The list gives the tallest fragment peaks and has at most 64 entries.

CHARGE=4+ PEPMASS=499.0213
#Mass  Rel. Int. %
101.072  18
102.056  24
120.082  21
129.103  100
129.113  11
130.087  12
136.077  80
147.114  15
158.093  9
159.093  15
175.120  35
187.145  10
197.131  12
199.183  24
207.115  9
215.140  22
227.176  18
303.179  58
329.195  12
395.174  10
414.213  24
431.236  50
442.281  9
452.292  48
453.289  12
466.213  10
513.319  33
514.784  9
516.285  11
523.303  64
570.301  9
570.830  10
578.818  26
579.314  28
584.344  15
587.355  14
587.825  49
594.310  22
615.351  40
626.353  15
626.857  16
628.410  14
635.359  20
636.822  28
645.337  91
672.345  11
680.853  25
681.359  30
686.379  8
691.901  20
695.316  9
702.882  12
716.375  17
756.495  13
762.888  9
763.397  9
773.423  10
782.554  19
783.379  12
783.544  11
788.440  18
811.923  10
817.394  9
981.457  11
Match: EIKVYADETRPFLQGAR (prob. 0.99)
Elemental formula: C89H141N25O27
Error: +6.6 ppm
Intensity explained: 60%
Bond coverage: 9 of 16
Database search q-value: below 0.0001
Precursor neutral mass: 1992.056 Da
Order taken from the database: E1-K3, V4-Y5, T9-R10, P11-L13, G15-A16
Assignments: 101.072: immonium Q | 102.056: a1 | 120.082: immonium F | 129.113: immonium R | 136.077: immonium Y | 158.093: y1-NH3 | 175.120: y1 | 215.140: a2 | 303.179: y3 | 414.213: y4-NH3 | 431.236: y4 | 452.292: b4-H2O | 514.784: y9-NH3++ | 523.303: y9++ | 578.818: y10-H2O++ | 579.314: y10-NH3++ | 587.825: y10++ | 594.310: b10-H2O++ | 615.351: b5-H2O | 636.822: y11-NH3++ | 645.337: y11++ | 672.345: y12-NH3++ | 680.853: y12++ | 681.359: y12++ isotope | 716.375: b12-H2O++ | 788.440: y7 | 811.923: y14++

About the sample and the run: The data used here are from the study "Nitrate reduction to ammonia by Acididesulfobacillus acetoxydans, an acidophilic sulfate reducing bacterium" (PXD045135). Organism: Acididesulfobacillus acetoxydans. The sample: strain: DSM 29876; material: cells; medium: anoxic basal medium with glycerol and yeast extract; time: mid-exponential phase; treatment: nitrate as electron acceptor (20 mM nitrate). Proteins were cut into peptides with trypsin. Instrument and fragmentation method: Orbitrap Exploris 480, HCD.